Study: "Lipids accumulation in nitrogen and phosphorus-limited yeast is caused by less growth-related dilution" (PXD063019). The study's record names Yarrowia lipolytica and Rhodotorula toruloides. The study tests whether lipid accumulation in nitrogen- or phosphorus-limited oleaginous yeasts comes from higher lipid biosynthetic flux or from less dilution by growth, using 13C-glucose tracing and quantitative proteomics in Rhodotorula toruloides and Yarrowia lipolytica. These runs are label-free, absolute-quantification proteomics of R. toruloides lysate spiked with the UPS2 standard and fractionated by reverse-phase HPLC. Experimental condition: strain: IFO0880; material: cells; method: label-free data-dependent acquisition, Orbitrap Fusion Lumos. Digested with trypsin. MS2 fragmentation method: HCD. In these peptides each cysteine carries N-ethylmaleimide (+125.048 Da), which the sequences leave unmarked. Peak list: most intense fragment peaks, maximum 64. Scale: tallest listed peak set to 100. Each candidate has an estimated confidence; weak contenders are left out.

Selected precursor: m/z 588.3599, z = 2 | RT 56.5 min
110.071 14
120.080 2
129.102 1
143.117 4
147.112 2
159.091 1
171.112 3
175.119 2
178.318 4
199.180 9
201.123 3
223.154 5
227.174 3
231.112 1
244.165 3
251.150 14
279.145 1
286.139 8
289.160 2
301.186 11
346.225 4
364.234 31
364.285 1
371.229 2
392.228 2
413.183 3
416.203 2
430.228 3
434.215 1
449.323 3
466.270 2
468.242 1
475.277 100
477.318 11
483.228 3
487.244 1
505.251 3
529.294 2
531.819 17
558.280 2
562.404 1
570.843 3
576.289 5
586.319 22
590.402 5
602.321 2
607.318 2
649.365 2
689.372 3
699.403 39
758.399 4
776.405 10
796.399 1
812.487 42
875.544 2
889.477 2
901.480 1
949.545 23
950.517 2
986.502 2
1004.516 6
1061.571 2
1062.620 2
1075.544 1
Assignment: ILHLLGVEGPK
Certainty: 99%
Could also be: none
Elemental formula: C55H94N14O14 | Error: -1.8 ppm | Share of listed intensity explained: 81% | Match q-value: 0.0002 | Neutral mass: 1174.705 Da
Marked peaks: y1+ 147.112, y2+ 244.165, y3+ 301.186, y4+ 430.228, y5+ 529.294, y6+ 586.319, y7+ 699.403, y8+ 812.487, y9+ 949.545, y9++ 475.277, y10+ 1062.620, y10++ 531.819, b2+ 227.174, b3+ 364.234, b4+ 477.318, b5+ 590.402, y1-H2O+ 129.102, y9-H2O++ 466.270, b3-H2O+ 346.225, a2+ 199.180, a4+ 449.323, a5+ 562.404, internal LG-CO 143.117, internal LG 171.112, internal LH-CO 223.154, internal LH 251.150, internal GVE 286.139, H immonium 110.071